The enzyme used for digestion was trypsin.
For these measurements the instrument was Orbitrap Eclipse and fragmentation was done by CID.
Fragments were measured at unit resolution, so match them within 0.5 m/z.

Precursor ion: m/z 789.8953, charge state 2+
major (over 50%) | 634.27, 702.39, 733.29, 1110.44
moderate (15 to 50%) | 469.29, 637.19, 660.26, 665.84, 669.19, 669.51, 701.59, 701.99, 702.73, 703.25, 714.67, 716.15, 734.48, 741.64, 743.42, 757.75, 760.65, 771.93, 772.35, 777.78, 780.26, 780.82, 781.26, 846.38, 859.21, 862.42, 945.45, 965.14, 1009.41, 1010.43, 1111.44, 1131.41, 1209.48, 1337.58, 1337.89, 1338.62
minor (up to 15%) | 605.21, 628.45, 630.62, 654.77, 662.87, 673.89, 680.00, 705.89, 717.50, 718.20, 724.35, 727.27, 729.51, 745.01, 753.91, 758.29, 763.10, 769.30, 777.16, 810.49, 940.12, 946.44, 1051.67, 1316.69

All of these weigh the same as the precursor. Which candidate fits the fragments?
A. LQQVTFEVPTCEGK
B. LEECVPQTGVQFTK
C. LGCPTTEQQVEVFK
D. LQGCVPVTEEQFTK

LQQVTFEVPTCEGK, labeled A.

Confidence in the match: firm
Ion assignments:
| m/z | ion |
|---|---|
| 634.27 | y_6 |
| 733.29 | y_7 |
| 862.42 | y_8 |
| 1009.41 | y_9 |
| 1110.44 | y_10 |
| 1209.48 | y_11 |
| 605.21 | y_11(2+) |
| 1337.58 | y_12 |
| 669.51 | y_12(2+) |
| 469.29 | b_4 |
| 846.38 | b_7 |
| 945.45 | b_8 |
| 780.82 | prec-18(2+) |
| 734.48 | y_7 isotope |
| 946.44 | b_8 isotope |
| 1010.43 | y_9 isotope |
| 1111.44 | y_10 isotope |